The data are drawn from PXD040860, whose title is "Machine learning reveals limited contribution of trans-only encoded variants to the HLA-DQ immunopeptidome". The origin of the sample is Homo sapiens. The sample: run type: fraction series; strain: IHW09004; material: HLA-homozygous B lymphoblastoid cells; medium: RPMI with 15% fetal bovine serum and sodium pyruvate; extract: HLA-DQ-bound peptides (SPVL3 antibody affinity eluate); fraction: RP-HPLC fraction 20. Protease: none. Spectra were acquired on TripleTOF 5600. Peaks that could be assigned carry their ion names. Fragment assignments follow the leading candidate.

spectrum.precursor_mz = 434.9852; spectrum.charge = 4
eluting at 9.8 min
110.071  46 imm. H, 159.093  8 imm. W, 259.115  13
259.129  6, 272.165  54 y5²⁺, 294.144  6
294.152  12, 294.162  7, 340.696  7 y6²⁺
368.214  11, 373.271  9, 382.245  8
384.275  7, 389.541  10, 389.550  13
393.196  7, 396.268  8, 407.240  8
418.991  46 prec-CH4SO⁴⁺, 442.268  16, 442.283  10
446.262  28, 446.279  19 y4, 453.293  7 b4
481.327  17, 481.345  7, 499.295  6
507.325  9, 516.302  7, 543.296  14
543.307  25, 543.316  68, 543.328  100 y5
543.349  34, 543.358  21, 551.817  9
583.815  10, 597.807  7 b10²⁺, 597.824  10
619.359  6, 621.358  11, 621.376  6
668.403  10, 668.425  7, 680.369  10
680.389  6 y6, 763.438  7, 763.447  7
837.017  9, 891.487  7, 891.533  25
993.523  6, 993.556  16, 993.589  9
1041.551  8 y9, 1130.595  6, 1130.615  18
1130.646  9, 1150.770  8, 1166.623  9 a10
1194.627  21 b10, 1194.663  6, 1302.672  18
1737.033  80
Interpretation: APRKGWTLM[+15.9949]HPGRLT (confidence 0.90)
Monoisotopic mass: 1735.9304 Da | Error: -10.8 ppm | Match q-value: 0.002 | Protein's organism: Homo sapiens | Order not shown by the fragments: A1-K4, G5-W6, T7-M9, G12-T15